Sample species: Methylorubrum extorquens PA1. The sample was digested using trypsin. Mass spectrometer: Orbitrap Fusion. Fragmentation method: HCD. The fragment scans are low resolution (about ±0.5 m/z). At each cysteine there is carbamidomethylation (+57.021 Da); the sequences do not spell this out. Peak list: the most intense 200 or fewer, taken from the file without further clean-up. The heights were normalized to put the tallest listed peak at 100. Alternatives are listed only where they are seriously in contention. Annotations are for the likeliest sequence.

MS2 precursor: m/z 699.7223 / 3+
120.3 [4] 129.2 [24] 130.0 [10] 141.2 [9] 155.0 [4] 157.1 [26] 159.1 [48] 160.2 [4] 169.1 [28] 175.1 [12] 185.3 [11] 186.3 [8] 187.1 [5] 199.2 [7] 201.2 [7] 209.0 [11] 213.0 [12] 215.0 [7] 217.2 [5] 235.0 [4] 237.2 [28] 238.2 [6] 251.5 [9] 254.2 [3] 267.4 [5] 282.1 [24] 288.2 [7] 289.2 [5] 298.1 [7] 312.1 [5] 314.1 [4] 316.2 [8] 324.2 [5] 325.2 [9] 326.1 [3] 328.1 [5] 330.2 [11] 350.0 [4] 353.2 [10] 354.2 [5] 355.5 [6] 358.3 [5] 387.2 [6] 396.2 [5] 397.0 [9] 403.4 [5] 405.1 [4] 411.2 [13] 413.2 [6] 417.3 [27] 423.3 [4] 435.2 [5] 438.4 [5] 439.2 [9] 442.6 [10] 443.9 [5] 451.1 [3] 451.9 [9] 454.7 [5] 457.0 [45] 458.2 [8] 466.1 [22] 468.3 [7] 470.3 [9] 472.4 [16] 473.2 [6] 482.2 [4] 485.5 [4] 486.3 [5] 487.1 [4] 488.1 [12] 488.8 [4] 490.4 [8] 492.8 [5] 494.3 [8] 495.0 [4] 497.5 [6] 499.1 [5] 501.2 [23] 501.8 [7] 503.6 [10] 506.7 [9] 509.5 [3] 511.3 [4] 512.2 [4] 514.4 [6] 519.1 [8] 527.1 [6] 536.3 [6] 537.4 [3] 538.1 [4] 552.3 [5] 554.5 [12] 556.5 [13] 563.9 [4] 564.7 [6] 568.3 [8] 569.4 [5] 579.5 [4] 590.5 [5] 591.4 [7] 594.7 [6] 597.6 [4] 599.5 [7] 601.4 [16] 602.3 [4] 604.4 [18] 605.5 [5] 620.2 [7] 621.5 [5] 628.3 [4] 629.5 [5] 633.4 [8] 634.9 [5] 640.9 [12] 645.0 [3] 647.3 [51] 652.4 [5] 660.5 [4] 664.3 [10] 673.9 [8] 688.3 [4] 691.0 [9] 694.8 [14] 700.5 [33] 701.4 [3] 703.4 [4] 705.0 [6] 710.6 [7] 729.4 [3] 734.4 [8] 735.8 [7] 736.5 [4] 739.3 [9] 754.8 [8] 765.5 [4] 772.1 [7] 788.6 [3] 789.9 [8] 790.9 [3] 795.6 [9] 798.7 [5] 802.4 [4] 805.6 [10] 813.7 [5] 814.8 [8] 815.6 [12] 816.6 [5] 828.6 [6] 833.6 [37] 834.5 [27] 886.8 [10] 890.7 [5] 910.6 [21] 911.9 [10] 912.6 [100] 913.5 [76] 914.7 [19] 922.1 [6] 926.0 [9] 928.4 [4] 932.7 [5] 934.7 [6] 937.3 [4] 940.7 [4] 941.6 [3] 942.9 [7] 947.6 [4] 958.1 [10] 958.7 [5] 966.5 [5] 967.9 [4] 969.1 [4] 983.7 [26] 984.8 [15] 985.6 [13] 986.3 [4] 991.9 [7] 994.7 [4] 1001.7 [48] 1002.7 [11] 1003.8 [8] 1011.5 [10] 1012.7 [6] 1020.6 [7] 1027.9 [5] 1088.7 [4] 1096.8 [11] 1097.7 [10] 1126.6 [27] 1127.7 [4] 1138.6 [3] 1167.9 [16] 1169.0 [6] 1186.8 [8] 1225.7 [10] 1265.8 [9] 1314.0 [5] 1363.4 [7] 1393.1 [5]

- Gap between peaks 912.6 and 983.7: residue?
  A residue mass of 71.0, that of alanine (A), matches the observed gap of 71.1.

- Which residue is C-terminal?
  Arginine (R).

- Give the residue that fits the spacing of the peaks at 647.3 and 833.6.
  Delta = 186.3; match: tryptophan (W) (residue mass 186.1).

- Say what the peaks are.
  175.1 [y1 +R] | 472.4 [y4 +AIL] | 601.4 [y5 +E] | 815.6 [y7 +DV] | 912.6 [y8 +P] | 457.0 [y8(2+)] | 983.7 [y9 +A] | 1096.8 [y10 +L] | 1167.9 [y11 +A] | 237.2 [b2 +HV] | 647.3 [b6] | 833.6 [b7 +W] | 417.3 [b7(2+)] | 466.1 [b8(2+) +P] | 1001.7 [b9 +A] | 157.1 [y1-18] | 316.2 [b3-18] | 159.1 [immonium W] | 473.2 [y4 iso1] | 602.3 [y5 iso1] | 816.6 [y7 iso1] | 984.8 [y9 iso1] | 1002.7 [b9 iso1] | 1169.0 [y11 iso1]

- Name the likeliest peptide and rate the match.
  HVPAIEWPALAPDVEAILR (99%)